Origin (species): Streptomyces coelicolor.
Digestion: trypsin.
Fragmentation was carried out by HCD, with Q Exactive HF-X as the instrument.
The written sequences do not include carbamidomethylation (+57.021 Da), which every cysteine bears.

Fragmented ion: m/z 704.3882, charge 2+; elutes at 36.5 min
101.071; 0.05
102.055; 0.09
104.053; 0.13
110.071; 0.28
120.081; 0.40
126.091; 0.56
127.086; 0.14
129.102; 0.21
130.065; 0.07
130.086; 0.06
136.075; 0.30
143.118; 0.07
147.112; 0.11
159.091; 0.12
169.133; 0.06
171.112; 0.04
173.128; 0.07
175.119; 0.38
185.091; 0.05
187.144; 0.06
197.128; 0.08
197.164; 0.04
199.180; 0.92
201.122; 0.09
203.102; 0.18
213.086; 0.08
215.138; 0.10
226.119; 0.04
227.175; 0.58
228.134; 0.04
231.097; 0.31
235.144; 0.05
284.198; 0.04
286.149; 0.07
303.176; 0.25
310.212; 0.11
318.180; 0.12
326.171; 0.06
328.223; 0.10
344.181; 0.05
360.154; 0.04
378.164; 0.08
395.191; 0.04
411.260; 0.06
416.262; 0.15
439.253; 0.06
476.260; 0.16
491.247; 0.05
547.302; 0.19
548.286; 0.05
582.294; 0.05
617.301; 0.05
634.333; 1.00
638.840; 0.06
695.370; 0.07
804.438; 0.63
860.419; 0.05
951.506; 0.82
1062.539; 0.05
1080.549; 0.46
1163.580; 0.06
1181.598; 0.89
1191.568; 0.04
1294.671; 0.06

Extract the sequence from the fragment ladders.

A precursor at m/z 704.3882 with charge 2+ means a neutral mass of 1406.762 Da.

Reading from the C-terminal end, the y series starts at water plus a proton (19.018):
y1 175.119: +156.101 = R
y2 303.176: +128.057 = Q
y3 416.262: +113.086 = L/I
y4 547.302: +131.040 = M
y5 634.333: +87.031 = S
y ion 804.438: +170.105 = a gap consistent with A + V, or G + L/I
y ion 951.506: +147.068 = F
y ion 1080.549: +129.043 = E
y ion 1181.598: +101.049 = T
y ion 1294.671: +113.073 = L/I
Subtract the last y ion from the whole peptide (MH+): 113.10 = L/I

b ladder, starting at 1.007 for a proton, read from the N-terminus:
b2 227.175: +226.168 = possibly L/I + L/I
b3 328.223: +101.048 = T

Together the steps give LLTEF<170.105>SMLQR, with each open stretch written as its mass. L = Leu or Ile.

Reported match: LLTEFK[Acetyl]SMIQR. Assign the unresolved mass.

Gap 170.105 -> K[Acetyl] (170.106)
Whole peptide: calculated 1406.759 Da, measured 1406.762.

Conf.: high
Peaks accounted for: 101.071 Imm-Q, 102.055 Imm-E, 104.053 Imm-M, 120.081 Imm-F, 126.091 Imm-K(ac)-NH3, 143.118 Imm-K(ac), 175.119 y1, 187.144 LT-CO internal, 197.128 LT-H2O internal, 199.180 a2, 203.102 TE-CO internal, 213.086 TE-H2O internal, 215.138 LT internal, 227.175 b2, 231.097 TE internal, 286.149 y2-NH3, 303.176 y2, 310.212 b3-H2O, 318.180 FK[Acetyl] internal, 326.171 LTE-H2O internal, 328.223 b3, 344.181 LTE internal, 360.154 TEF-H2O internal, 378.164 TEF internal, 416.262 y3, 439.253 b4-H2O, 476.260 y7^2, 491.247 LTEF internal, 547.302 y4, 582.294 y9-H2O^2, 617.301 y5-NH3, 634.333 y5, 638.840 y10-H2O^2, 804.438 y6, 951.506 y7, 1062.539 y8-H2O, 1080.549 y8, 1163.580 y9-H2O, 1181.598 y9, 1294.671 y10